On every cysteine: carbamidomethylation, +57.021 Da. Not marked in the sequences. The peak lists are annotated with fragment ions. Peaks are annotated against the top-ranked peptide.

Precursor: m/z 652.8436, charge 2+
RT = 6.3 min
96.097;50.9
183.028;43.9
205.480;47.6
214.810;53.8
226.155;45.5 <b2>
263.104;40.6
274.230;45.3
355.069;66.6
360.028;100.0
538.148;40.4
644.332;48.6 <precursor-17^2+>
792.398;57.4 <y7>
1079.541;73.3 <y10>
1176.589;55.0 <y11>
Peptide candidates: {"KPTSVTSESNVR": "90%"}
Modifications: none
Elemental formula: C53H93N17O21
Monoisotopic mass: 1303.6732 Da
Backbone bonds with an ion: 3 of 11
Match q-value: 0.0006
Protein match: Uncharacterized protein (ASPBRDRAFT_37494, A0A1L9V2Y0)
Organism: Aspergillus brasiliensis
Observed mass: 1303.673 Da
Residues whose order the peaks leave open: T3-V5, T6-R12

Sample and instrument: Source organism: Aspergillus brasiliensis CBS 101740. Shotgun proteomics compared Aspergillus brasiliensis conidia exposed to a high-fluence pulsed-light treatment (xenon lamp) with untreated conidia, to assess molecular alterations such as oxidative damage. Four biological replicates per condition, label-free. Sample details: strain: CBS 101740; material: conidia; treatment: pulsed light; dose: 1.24 J/cm2. Digested with trypsin. Instrument used: Q Exactive HF.